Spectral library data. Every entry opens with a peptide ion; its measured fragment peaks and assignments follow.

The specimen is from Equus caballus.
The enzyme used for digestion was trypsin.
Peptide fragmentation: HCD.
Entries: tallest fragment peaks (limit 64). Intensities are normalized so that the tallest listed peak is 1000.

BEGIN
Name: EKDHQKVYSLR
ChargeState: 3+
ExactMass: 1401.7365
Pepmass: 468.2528
MZ;norm. int.;label
143.119;46;
147.114;47;
155.093;53;
156.077;43;
158.092;76;y1-NH3
160.042;45;
173.129;50;
175.119;645;y1
195.113;52;
222.124;69;
226.119;54;
235.083;51;
235.144;44;
239.150;64;
240.134;284;b2-H2O
253.093;325;int. DH
257.159;45;int. QK
266.125;88;int. HQ
271.177;76;y2-NH3
274.971;62;
337.152;50;
350.947;52;
355.161;61;b3-H2O
366.178;68;
375.235;412;y3
410.226;75;
415.219;50;
415.712;49;
438.258;84;y7-H2O^2
464.227;212;
492.216;191;b4-H2O
509.246;77;int. KDHQ
515.792;74;y8^2
516.281;55;
521.277;52;y4-NH3
535.260;57;
538.299;1000;y4
620.274;67;b5-H2O
637.370;550;y5
765.460;192;y6
893.524;56;y7
END
Reliability: 99%

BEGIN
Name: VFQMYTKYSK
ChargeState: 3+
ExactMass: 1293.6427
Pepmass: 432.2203
MZ;norm. int.;label
141.102;363;
143.118;140;
147.113;459;y1
157.133;487;
158.092;236;
159.092;131;
165.102;1000;
167.082;566;
169.097;179;
169.134;153;
173.128;298;
175.119;916;
184.108;205;
186.090;156;
187.108;158;
187.144;147;
191.118;300;
208.953;206;
210.950;238;
212.140;164;
214.102;219;
219.149;429;a2
230.150;453;
234.145;440;y2
242.096;159;
247.144;143;b2
249.160;173;
259.108;268;
261.123;198;
262.151;599;
267.116;198;
276.134;663;
288.203;186;
292.163;127;
303.214;390;
375.202;145;b3
393.213;238;
397.208;492;y3
402.248;194;
472.283;330;
474.286;302;
514.318;170;
515.757;178;y8-H2O^2
516.251;134;y8-NH3^2
525.304;278;y4
530.342;263;
531.343;434;
538.267;148;
547.300;134;
556.278;150;
585.357;277;
588.346;217;
589.334;321;
596.352;124;
601.380;329;
602.381;744;
603.309;151;
626.352;346;y5
700.362;124;
718.340;168;
747.436;145;
749.453;271;
751.417;169;
789.415;365;y6
END
Reliability: 99%

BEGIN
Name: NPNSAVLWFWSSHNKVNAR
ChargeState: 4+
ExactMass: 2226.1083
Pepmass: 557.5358
MZ;norm. int.;label
141.102;90;
143.118;113;int. AV-CO
147.113;96;
155.081;59;
157.133;98;
159.092;1000;imm W
159.113;71;
169.133;69;
170.060;61;
171.113;91;int. AV
173.129;111;
175.087;137;
175.119;364;y1
183.149;88;
186.123;104;
187.086;126;
187.144;121;
195.076;71;b2-NH3
197.128;86;
199.180;78;
201.123;95;
212.103;132;b2
215.139;144;
231.097;72;
244.165;174;
258.145;59;int. SAV
272.173;59;
276.156;58;
306.160;139;int. WF-CO
334.154;73;int. WF
360.200;107;y3
370.171;84;int. PNSA
419.736;138;y7^2
459.268;141;y4
463.255;103;y8^2
466.202;86;b5-H2O
467.190;58;b5-NH3
469.243;57;int. PNSAV
484.215;83;b5
501.736;124;
506.766;231;y9^2
507.611;105;
550.629;163;
566.262;67;b6-NH3
570.334;63;y5-NH3
571.320;97;
582.322;74;int. PNSAVL
583.282;144;b6
587.364;139;y5
588.318;93;
591.295;112;y10-NH3^2
599.806;339;y10^2
606.340;63;
625.335;107;
630.322;62;
631.337;129;
668.351;69;
673.339;196;y11^2
696.365;85;b7
701.405;270;y6
766.382;79;y12^2
838.462;97;y7
925.501;95;y8
1012.529;182;y9
END
Reliability: 99%